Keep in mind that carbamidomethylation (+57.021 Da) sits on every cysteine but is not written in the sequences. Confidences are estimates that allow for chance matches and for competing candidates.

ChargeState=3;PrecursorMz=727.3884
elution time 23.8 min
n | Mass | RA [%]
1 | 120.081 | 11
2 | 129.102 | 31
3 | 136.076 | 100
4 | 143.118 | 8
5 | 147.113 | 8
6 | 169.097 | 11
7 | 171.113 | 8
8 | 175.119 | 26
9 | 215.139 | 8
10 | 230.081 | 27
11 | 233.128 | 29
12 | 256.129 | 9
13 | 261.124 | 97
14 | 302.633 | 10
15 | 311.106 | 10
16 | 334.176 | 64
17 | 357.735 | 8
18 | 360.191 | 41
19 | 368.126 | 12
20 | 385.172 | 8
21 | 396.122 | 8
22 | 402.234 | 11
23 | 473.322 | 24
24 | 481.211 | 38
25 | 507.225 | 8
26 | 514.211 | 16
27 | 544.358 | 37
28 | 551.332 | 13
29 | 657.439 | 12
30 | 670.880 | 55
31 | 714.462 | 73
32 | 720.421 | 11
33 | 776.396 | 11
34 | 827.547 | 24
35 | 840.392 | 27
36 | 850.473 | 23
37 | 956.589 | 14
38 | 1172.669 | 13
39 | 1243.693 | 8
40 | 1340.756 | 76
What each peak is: 136.076 (imm Y); 261.124 (PY internal); 1340.756 (y13); 714.462 (y7); 334.176 (b3); 670.880 (y13 2+); 360.191 (PYV internal); 481.211 (b4); 544.358 (y5); 233.128 (PY-CO internal); 840.392 (b7); 175.119 (y1); 473.322 (y4); 827.547 (y8); 850.473 (y16 2+); 514.211 (PASEE internal); 956.589 (y9); 1172.669 (y11); 657.439 (y6); 368.126 (GYM(+15.99) internal); 169.097 (PA internal); 720.421 (y14 2+); 776.396 (b7-CH4SO); 311.106 (YM(+15.99) internal); 256.129 (PAS internal); 143.118 (a2); 171.113 (b2); 357.735 (y7 2+); 385.172 (PASE internal); 507.225 (M(+15.99)PYV internal); 1243.693 (y12)
Sequence: LGYM(+15.99)PYVPASEEIGIAGLKR (confidence 99%)
Formula: C99H158N24O29S; Monoisotopic mass: 2179.1347 Da; Mass error: +4.0 ppm; Share of listed intensity explained: 88%; Backbone bonds with an ion: 14 of 19; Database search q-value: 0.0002; Species: Brachypodium distachyon; Measured neutral mass: 2179.143 Da

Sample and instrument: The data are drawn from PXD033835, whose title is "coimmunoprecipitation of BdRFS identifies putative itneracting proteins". The sample was taken from Brachypodium distachyon. Sample details: material: leaf; health: healthy; extract: co-immunoprecipitation eluate, in-gel trypsin digest. Enzyme: trypsin. Instrument: Q Exactive HF (fragmentation by HCD).